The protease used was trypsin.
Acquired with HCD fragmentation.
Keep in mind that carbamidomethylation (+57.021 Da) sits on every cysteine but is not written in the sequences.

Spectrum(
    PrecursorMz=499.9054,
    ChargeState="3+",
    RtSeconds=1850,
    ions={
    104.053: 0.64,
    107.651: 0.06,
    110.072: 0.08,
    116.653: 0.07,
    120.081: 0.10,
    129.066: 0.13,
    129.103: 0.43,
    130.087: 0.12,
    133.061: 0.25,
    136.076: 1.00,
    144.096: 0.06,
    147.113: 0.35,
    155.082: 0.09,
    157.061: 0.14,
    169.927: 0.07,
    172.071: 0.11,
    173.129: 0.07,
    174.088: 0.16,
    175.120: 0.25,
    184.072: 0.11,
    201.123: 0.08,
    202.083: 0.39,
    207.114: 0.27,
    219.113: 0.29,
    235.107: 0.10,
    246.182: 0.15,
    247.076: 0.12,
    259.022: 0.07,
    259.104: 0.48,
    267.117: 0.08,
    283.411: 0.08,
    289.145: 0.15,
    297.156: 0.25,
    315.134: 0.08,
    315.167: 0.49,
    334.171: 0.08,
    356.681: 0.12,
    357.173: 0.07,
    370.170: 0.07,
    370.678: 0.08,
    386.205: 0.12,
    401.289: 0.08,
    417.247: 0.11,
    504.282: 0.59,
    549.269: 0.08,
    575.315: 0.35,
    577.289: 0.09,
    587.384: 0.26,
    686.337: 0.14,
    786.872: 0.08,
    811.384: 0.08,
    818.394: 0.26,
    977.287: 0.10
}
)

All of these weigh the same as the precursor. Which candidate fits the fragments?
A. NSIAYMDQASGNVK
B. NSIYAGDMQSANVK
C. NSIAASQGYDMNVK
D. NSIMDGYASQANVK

NSIAYMDQASGNVK, option A.

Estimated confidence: 99%
Fragment annotation: 104.053 immonium M | 129.103 y1-H2O | 130.087 y1-NH3 | 136.076 immonium Y | 147.113 y1 | 172.071 internal-GN | 173.129 internal-SI-CO | 174.088 a2 | 184.072 b2-H2O | 201.123 internal-SI | 202.083 b2 | 207.114 internal-AY-CO | 235.107 internal-AY | 246.182 y2 | 247.076 internal-MD | 259.104 internal-SGN | 297.156 b3-H2O | 315.134 internal-DQA | 315.167 b3 | 386.205 b4 | 417.247 y4 | 504.282 y5 | 549.269 b5 | 575.315 y6 | 818.394 y8